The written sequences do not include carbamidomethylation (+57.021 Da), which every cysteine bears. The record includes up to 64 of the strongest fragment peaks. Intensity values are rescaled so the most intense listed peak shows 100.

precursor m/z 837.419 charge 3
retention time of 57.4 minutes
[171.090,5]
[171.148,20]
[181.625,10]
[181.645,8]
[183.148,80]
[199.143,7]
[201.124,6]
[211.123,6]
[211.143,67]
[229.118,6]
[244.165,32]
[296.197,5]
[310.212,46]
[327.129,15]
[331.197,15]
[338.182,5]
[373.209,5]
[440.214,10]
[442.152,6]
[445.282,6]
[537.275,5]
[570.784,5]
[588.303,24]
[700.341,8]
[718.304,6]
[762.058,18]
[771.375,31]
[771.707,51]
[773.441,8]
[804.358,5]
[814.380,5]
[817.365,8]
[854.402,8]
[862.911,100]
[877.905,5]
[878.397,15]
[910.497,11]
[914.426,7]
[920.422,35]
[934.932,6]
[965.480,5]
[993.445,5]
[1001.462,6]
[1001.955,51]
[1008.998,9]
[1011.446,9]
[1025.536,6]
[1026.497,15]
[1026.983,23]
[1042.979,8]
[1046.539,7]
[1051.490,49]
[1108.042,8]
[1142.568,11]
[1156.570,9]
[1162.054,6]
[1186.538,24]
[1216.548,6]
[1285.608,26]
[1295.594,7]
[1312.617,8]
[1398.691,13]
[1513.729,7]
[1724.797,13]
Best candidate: unknown
Measured neutral mass: 2509.235 Da

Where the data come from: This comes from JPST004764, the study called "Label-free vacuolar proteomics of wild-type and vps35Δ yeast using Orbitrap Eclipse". The sample derives from Saccharomyces cerevisiae. Vacuole isolation from stationary-phase cells; digestion with the Preomics iST kit; label-free DDA on an Orbitrap Eclipse with FAIMS (-45/-65 V); Proteome Discoverer search against UniProt yeast, 1% FDR. Experimental condition: strain: BY4741; material: isolated vacuoles; genotype: vps35 deletion; time: stationary phase. enzyme=trypsin. Instrument: Orbitrap Eclipse, HCD.